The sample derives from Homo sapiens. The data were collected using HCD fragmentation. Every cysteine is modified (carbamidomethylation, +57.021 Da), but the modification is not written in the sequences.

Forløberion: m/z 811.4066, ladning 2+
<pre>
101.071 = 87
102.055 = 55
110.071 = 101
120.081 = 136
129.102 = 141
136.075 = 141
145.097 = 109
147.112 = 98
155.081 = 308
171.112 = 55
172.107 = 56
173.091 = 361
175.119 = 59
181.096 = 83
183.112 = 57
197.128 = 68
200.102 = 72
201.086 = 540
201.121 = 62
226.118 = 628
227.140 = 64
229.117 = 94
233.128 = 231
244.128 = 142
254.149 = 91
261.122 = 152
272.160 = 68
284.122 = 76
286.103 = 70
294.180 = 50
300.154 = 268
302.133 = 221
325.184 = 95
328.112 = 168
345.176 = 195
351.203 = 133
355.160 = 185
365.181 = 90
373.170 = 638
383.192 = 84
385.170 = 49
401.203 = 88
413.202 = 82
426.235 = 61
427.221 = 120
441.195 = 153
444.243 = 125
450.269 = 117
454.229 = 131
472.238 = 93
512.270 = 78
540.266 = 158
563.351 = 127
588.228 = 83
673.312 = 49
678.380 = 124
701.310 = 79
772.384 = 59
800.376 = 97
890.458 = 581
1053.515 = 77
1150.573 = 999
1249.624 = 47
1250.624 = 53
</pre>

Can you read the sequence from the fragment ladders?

With a charge of 2+, the precursor at m/z 811.4066 amounts to 1620.799 Da as a neutral molecule.

y series, C-terminal end first, starting from the mass of water plus a proton (19.018):
y1 147.112: +128.094 = K
y2 294.180: +147.068 = F
y3 351.203: +57.023 = G
y4 450.269: +99.066 = V
y5 563.351: +113.082 = L/I
y6 678.380: +115.029 = D
y8 890.458: +212.078 = maybe D + P; order not shown
y9 1053.515: +163.057 = Y
y10 1150.573: +97.058 = P
MH+ exceeds the last y ion by 471.23, corresponding to an unassigned stretch

Start at 1.007 (a proton) and follow the b series from the N-terminus:
b2 173.091: +172.084 = maybe A + T; order not shown
b3 244.128: +71.037 = A
b4 373.170: +129.042 = E
b5 472.238: +99.068 = V

Partial sequence: [gap 172.084]AEVPY[gap 212.078]DLVGFK. Read L as L or I.

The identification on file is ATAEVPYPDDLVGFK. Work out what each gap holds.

Gap 172.084 -> AT (172.085)
Gap 212.078 -> PD (212.080)
Calculated mass 1620.804 Da; observed 1620.799 Da.

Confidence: 99%
Fragment assignments:
102.055  immonium E
120.081  immonium F
129.102  y1-H2O+
136.075  immonium Y
145.097  a2+
147.112  y1+
155.081  b2-H2O+
173.091  b2+
197.128  internal-VP
201.086  internal-AE
201.121  internal-EV-CO
226.118  b3-H2O+
229.117  internal-EV
233.128  internal-PY-CO
244.128  b3+
261.122  internal-PY
284.122  internal-TAE-H2O
294.180  y2+
300.154  internal-AEV
302.133  internal-TAE
328.112  internal-PDD
345.176  a4+
351.203  y3+
355.160  b4-H2O+
373.170  b4+
401.203  internal-TAEV
441.195  internal-PDDL
444.243  a5+
450.269  y4+
454.229  b5-H2O+
472.238  b5+
540.266  internal-PDDLV
563.351  y5+
588.228  internal-PYPDD
678.380  y6+
701.310  internal-PYPDDL
890.458  y8+
1053.515  y9+
1150.573  y10+